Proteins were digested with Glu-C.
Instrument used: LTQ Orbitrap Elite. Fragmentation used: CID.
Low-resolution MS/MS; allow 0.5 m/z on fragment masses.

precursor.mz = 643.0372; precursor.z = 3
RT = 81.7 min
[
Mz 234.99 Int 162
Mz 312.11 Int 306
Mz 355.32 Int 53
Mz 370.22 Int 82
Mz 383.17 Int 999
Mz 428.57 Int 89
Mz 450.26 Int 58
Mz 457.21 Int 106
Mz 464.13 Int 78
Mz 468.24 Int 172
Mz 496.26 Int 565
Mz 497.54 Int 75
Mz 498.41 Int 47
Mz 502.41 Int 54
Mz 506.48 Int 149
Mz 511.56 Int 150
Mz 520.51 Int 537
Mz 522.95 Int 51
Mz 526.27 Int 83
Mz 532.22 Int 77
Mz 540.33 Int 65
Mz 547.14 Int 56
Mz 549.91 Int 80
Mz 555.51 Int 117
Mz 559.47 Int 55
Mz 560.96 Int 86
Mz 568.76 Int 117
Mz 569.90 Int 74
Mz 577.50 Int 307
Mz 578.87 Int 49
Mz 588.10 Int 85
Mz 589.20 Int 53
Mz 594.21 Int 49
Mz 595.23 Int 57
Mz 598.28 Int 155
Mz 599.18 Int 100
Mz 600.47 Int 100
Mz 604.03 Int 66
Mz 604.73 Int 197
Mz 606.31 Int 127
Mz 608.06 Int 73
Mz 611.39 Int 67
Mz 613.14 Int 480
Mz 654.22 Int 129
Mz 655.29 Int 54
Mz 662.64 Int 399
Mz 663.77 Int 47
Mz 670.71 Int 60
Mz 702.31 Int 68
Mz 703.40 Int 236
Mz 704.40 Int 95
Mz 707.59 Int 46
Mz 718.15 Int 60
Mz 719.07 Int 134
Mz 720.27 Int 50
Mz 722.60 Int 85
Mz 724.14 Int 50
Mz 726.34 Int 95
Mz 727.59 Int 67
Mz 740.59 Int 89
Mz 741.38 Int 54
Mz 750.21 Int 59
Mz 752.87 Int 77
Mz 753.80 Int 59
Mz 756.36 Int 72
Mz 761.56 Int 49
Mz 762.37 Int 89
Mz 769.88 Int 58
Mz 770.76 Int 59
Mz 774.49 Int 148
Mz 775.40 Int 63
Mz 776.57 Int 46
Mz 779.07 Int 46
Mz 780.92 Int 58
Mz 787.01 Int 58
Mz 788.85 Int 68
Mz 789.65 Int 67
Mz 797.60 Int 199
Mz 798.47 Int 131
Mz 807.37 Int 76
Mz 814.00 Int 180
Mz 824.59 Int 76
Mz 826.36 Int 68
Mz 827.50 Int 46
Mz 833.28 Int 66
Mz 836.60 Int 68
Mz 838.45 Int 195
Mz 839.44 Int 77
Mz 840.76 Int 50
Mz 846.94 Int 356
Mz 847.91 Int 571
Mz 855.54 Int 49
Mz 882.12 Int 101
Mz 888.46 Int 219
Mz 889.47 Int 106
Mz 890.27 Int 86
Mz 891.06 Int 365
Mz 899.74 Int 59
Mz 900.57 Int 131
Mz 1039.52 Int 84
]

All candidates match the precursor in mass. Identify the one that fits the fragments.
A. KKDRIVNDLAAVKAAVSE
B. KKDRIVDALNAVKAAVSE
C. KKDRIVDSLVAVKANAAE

Answer: B, KKDRIVDALNAVKAAVSE. Count of matched b and y ions: 15 for A, 21 for B and 11 for C.

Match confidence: 99%
Peak assignments:
520.51 → b(9)²⁺
613.14 → b(11)²⁺
662.64 → b(12)²⁺
846.94 → b(16)²⁺
577.50 → b(10)²⁺
703.40 → y(7)
888.46 → y(9)
797.60 → b(15)²⁺
234.99 → y(2)
774.49 → y(8)
889.47 → y(9)+i
600.47 → y(17)³⁺
726.34 → b(13)²⁺
704.40 → y(7)+i
428.57 → b(7)²⁺
762.37 → b(14)²⁺
740.59 → b(6)
1039.52 → b(9)
775.40 → y(8)+i
855.54 → b(7)